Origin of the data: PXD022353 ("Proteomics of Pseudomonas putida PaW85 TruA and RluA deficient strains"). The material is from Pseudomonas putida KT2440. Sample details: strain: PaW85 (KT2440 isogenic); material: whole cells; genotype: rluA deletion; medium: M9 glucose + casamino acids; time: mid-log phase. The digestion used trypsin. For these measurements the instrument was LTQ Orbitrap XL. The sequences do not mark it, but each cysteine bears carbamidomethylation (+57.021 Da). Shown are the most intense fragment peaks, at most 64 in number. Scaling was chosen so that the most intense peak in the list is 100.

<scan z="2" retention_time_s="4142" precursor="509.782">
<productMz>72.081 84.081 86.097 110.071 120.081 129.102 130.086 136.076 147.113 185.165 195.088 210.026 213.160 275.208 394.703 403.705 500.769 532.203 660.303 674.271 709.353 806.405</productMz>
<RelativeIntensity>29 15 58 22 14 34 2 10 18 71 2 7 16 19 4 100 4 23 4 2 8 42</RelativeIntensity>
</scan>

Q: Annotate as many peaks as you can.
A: V immonium 72.081; K-17 immonium 84.081; L/I immonium 86.097; F immonium 120.081; y1-18 129.102; y1-17 130.086; y1 147.113; a2 185.165; b2 213.160; y2 275.208; y7-18^2 394.703; y7^2 403.705; int PGDFD 532.203; int PGDFDK 660.303; y6 709.353; y7 806.405

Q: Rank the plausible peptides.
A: LVPGDFDKK
Confidence: almost certain, 98%
Could also be: none in contention

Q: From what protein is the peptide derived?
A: 5-aminovalerate aminotransferase DavT (davT, Q88RB9), residues 97 to 105.

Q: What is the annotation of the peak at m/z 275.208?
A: The annotation at m/z 275.208 is y2, which stands for the last 2 residues (KK), charge 1+.